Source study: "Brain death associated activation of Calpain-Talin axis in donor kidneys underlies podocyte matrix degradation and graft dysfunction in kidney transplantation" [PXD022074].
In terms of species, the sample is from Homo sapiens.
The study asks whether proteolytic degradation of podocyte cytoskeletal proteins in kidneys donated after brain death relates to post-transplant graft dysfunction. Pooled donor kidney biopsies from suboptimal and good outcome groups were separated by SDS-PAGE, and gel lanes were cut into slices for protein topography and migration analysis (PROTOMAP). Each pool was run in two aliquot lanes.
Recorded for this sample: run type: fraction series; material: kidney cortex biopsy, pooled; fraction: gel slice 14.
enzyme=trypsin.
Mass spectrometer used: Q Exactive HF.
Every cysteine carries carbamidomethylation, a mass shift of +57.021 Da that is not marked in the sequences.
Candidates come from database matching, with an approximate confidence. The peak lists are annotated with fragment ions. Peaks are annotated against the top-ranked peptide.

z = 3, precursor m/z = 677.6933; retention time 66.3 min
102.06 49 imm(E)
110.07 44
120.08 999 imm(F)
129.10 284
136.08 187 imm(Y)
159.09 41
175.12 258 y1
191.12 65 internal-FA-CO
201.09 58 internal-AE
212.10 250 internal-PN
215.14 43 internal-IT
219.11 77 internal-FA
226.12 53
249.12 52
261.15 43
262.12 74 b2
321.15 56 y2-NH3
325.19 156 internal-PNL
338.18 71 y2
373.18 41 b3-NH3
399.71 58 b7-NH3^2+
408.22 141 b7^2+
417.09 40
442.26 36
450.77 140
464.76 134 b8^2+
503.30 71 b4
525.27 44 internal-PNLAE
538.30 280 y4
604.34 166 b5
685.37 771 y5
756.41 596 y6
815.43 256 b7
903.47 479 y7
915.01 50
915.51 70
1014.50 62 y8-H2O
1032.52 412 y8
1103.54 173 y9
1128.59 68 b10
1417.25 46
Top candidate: FNKITPNLAEFAFSLYR - near certain
Mods: none
Error: -2.2 ppm
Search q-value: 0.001
Protein match: Alpha-1-antitrypsin (SERPINA1, P01009)
Precursor neutral mass: 2030.058 Da